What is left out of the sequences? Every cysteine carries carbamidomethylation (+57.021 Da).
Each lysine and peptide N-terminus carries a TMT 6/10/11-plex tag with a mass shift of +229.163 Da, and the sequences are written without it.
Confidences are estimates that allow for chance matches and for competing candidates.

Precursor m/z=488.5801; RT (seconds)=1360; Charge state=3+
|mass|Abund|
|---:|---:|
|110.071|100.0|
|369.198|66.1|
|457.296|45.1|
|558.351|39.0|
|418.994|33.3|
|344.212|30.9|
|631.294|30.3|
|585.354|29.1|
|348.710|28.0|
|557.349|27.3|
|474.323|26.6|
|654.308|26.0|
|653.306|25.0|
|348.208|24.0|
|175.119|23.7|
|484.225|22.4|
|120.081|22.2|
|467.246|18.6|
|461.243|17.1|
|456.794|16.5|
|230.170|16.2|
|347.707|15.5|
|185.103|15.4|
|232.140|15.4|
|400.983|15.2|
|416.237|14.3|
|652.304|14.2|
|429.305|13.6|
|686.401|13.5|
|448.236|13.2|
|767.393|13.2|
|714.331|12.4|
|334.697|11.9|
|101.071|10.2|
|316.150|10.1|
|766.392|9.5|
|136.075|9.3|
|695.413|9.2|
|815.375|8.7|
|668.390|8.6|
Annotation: [(101.071, "Q immonium"), (110.071, "H immonium"), (120.081, "F immonium"), (175.119, "y(1)"), (185.103, "y(3)²⁺"), (230.170, "tag ion"), (232.140, "y(2)"), (316.150, "y(5)²⁺"), (344.212, "b(1)"), (369.198, "y(3)"), (429.305, "a(2)"), (457.296, "b(2)"), (467.246, "precursor-CH4SO³⁺"), (484.225, "y(4)"), (585.354, "b(3)"), (631.294, "y(5)"), (668.390, "b(4)-H2O"), (686.401, "b(4)"), (714.331, "y(6)-CH4SO"), (815.375, "y(7)-CH4SO")]
Matches:
- NLQTM(ox)FDHGR | 99%
Modifications: oxidation on M5
Elemental formula: C59[13C]4H99N18[15N]O19S
Backbone bonds with an ion: 9 of 9
Order not shown by the fragments: none

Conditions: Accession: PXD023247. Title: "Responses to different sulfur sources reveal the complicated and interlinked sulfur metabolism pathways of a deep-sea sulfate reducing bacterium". Sample: Oceanidesulfovibrio marinus. Recorded for this sample: run type: fraction series; strain: CS1; material: cells. The digestion used trypsin. Spectra from Q Exactive Plus, fragmentation method HCD.